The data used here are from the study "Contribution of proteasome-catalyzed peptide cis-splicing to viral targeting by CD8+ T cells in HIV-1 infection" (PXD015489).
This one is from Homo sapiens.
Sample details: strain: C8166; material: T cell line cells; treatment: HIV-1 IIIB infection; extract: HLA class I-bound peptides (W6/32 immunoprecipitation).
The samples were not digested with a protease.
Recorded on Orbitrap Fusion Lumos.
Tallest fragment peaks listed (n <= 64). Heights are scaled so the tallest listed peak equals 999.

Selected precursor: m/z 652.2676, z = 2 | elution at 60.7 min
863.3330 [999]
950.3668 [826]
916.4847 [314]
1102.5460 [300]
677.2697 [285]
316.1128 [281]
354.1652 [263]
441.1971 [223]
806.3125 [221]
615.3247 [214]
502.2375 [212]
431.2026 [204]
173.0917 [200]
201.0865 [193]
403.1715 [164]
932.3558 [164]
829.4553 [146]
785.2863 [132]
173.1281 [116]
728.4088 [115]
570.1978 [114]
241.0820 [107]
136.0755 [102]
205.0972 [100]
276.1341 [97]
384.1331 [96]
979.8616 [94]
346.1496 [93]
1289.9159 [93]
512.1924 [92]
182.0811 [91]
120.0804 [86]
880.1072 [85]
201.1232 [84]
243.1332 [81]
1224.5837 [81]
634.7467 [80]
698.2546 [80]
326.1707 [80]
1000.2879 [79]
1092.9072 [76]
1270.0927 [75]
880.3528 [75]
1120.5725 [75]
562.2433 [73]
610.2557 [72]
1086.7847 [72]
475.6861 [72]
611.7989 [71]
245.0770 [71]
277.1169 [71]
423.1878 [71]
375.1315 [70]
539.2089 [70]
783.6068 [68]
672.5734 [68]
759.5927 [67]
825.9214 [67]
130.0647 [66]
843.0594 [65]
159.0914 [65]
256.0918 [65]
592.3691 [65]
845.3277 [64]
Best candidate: (pyro)-QELSGEDMHQF (prob. 99%)
Modified residues: cyclisation to pyroglutamate on the N-terminus; Theoretical neutral mass: 1302.5187 Da; Precursor mass error: +1.5 ppm; Intensity explained: 49%; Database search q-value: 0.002; Protein match: Translin-associated protein X (TSNAX, Q99598)
Annotation: 120.0804 is imm F | 173.1281 is int LS-CO | 201.1232 is int LS | 241.0820 is b2 | 243.1332 is int EL | 245.0770 is int ED | 276.1341 is y2-H2O | 277.1169 is y2-NH3 | 326.1707 is a3 | 354.1652 is b3 | 384.1331 is int DMH | 423.1878 is b4-H2O | 431.2026 is y3 | 441.1971 is b4 | 475.6861 is y8++ | 512.1924 is int DMHQ | 562.2433 is y4 | 677.2697 is y5 | 806.3125 is y6 | 845.3277 is y7-H2O | 863.3330 is y7 | 932.3558 is y8-H2O | 950.3668 is y8